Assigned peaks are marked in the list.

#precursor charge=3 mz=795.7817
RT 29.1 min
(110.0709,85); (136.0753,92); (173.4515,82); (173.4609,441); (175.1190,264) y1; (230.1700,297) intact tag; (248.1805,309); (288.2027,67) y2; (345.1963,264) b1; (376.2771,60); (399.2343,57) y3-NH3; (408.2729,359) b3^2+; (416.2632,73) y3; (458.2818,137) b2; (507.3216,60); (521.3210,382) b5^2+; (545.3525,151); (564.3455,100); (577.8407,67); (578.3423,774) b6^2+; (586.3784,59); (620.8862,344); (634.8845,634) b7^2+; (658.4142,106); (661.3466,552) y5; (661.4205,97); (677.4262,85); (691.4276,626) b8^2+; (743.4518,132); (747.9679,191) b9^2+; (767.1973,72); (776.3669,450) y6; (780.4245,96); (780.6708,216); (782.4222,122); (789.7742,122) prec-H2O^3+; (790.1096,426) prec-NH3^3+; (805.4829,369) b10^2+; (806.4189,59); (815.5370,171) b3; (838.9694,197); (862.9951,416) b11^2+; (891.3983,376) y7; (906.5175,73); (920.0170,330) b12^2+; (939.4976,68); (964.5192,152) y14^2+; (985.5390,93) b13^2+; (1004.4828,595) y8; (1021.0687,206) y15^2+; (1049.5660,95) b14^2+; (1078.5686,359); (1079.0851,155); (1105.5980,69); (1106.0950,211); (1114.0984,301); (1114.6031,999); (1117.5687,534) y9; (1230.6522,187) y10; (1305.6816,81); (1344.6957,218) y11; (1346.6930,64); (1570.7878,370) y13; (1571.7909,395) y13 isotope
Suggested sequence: [TMT6plex]-DLK[TMT6plex]PENILLDDNMQIR
How sure: 99%
Chemical formula: C98[13C]8H179N25[15N]2O32S
Calculated mass: 2384.3139 Da
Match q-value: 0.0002
Neutral mass: 2384.323 Da

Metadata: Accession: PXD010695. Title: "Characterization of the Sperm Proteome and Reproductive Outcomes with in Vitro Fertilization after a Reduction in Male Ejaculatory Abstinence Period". This sample is of Homo sapiens origin. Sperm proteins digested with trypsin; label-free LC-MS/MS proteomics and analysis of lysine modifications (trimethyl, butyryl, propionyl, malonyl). Sample details: material: sperm from semen; clinical group: normal. Digestion was done with trypsin. Run on Orbitrap Fusion, fragmented with HCD.